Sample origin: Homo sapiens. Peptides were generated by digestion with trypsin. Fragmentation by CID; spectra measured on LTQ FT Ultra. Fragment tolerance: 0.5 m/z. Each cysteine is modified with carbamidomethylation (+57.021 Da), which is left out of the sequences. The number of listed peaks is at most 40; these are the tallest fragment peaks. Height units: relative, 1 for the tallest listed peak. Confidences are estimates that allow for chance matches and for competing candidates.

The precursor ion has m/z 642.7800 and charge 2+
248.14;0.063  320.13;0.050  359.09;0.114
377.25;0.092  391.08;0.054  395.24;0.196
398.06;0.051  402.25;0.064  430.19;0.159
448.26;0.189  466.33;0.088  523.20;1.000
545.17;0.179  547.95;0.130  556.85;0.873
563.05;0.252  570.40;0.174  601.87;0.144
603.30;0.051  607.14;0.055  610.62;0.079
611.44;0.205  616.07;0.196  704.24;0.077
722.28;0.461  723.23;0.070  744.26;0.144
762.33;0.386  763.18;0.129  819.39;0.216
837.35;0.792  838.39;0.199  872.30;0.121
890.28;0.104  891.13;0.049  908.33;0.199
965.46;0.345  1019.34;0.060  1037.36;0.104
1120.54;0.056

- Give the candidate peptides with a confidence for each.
  GDFGADAQGAM[Oxidation]TK (firm, 99%)

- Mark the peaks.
  523.20 y5, 556.85 y11^2+, 837.35 y8, 722.28 y7, 762.33 b8, 965.46 y10, 563.05 b6, 819.39 b9, 908.33 y9, 838.39 y8 iso1, 395.24 y3, 616.07 b7-H2O, 448.26 b5 or y4-H2O, 545.17 b6-H2O, 430.19 b5-H2O, 744.26 b8-H2O, 547.95 y11-H2O^2+, 763.18 b8 iso1, 872.30 b10-H2O, 359.09 b4-H2O, 890.28 b10, 1037.36 b11, 377.25 b4 or y3-H2O, 466.33 y4, 704.24 y7-H2O, 723.23 y7 iso1, 248.14 y2, 1019.34 b11-H2O, 1120.54 b12-H2O, 320.13 b3, 891.13 b10 iso1

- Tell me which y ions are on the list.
  y2, y3, y4, y5, y7, y8, y9, y10 and y11.